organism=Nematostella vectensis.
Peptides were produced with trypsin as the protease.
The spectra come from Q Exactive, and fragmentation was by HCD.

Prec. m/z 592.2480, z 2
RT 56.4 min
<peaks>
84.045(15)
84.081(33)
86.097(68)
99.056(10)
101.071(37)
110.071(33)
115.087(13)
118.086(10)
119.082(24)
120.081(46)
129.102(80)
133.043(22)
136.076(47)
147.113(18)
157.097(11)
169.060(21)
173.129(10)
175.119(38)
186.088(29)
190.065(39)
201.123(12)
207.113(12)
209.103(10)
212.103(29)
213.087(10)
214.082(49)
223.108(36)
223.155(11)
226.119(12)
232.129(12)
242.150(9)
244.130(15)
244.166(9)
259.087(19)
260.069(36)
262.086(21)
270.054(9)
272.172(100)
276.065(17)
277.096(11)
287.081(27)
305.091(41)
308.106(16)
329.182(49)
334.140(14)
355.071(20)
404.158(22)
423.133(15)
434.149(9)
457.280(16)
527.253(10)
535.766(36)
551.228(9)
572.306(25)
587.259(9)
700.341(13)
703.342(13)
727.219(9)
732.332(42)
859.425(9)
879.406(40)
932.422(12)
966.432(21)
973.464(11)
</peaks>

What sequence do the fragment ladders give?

Neutral precursor mass: 1182.481 Da, from m/z 592.2480 at charge 2+.

y series, read from the C-terminus, starting from water plus a proton (19.018):
y1 118.086: +99.068 = V
y2 232.129: +114.043 = N
y3 329.182: +97.053 = P
y4 457.280: +128.098 = K
y5 572.306: +115.026 = D
y6 732.332: +160.026 = C(+57.02)
y7 879.406: +147.074 = F
y8 966.432: +87.026 = S
From the end of the y ladder to the whole peptide (MH+): 217.06 = C(+57.02) with the terminal +57.02

The b series goes from the N-terminus, and its starting value is a proton (1.007):
b 305.091: +304.084 = a gap (residues unknown)
b 727.219: +422.128 = a gap (residues unknown)

[Carbamidomethyl]-C[Carbamidomethyl]SFC[Carbamidomethyl]DKPNV, calculated mass 1182.480 Da, is the peptide that was matched.

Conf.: 0.90
Explained peaks: 84.081 K-NH3 immonium; 118.086 y1+; 120.081 F immonium; 133.043 C(cam) immonium; 190.065 a1+; 232.129 y2+; 277.096 a2+; 287.081 b2-H2O+; 305.091 b2+; 329.182 y3+; 404.158 int C[Carbamidomethyl]DK; 423.133 int FC[Carbamidomethyl]D; 434.149 b3-H2O+; 457.280 y4+; 551.228 int FC[Carbamidomethyl]DK; 572.306 y5+; 727.219 b5+; 732.332 y6+; 879.406 y7+; 966.432 y8+